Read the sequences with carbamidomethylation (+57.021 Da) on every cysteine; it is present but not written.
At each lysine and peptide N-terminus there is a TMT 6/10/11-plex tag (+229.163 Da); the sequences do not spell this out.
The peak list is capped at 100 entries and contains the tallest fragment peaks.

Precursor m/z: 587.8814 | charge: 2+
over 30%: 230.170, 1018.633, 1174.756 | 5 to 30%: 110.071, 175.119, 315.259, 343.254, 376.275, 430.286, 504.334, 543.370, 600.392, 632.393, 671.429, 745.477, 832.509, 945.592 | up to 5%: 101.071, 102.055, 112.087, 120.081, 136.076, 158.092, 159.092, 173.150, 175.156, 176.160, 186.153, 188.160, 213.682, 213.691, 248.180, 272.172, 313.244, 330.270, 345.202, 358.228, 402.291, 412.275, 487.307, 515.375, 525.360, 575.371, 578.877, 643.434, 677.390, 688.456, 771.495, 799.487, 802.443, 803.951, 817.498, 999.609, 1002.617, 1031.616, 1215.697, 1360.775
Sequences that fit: {"LSLGAQK": 0.99}
Molecular formula: C47[13C]8H97N11[15N]2O14
Calculated mass: 1173.7487 Da
Precursor mass error: -0.4 ppm
Bond coverage: 6 of 6
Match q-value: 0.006
Source protein: SH2 domain-containing protein 4A (SH2D4A, Q9H788)
Protein's organism: Homo sapiens
Order taken from the database: none
Peak identities: 1174.756: p, 230.170: cleaved tag, 832.509: y6, 376.275: y1, 343.254: b1, 430.286: b2, 632.393: y4, 315.259: a1, 504.334: y2, 600.392: b4, 745.477: y5, 543.370: b3, 671.429: b5, 575.371: y3, 799.487: b6, 515.375: a3, 643.434: a5, 402.291: a2, 487.307: y2-NH3, 101.071: Imm-Q, 578.877: p-H2O++, 412.275: b2-H2O, 525.360: b3-H2O, 771.495: a6

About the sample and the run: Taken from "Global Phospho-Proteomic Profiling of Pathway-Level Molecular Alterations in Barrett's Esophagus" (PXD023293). The sample derives from Homo sapiens. Recorded for this sample: material: esophageal biopsy; multiplexed: Barrett's esophagus, paired adjacent normal and non-Barrett's control biopsies. Proteins were proteolysed with trypsin. For these measurements the instrument was Q Exactive HF-X. Charge deconvolution was applied to those fragments whose charge was readable.